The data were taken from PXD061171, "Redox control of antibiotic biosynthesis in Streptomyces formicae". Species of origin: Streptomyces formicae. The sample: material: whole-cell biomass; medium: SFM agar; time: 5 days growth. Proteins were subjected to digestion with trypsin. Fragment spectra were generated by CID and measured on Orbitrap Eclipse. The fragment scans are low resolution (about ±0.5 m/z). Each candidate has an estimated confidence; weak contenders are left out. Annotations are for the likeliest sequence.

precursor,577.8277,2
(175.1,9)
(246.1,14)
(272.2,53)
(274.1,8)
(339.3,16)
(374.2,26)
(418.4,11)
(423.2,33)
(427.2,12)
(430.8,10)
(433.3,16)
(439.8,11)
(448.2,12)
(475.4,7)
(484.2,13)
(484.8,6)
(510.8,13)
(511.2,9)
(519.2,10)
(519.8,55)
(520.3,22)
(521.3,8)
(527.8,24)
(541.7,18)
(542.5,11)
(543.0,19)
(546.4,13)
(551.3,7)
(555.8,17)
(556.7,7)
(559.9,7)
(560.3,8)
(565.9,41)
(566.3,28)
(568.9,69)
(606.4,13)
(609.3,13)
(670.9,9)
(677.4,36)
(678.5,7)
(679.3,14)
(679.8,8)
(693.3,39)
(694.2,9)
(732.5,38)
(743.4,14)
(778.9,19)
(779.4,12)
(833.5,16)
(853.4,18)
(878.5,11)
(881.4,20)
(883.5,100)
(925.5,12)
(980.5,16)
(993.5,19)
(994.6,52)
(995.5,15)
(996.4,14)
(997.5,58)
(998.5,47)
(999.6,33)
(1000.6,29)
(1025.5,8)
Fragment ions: y1 +R 175.1, y3 +TF 423.2, y5 +GE 609.3, b1 +[+304.2071]-Q 433.3, b2 +I 546.4, b4 +GE 732.5, b5 +T 833.5, b6 +F 980.5, precursor-H2O^2 568.9
Call: [+304.2071]-QIGETFR [0.90]
Modified residues: a TMTpro tag on the N-terminus
Chemical formula: C45[13C]7H84N12[15N]2O15
Calculated monoisotopic mass: 1153.6416 Da
Explained intensity: 17%
Bond coverage: 5 of 6
Organism: Streptomyces formicae
Observed mass: 1153.641 Da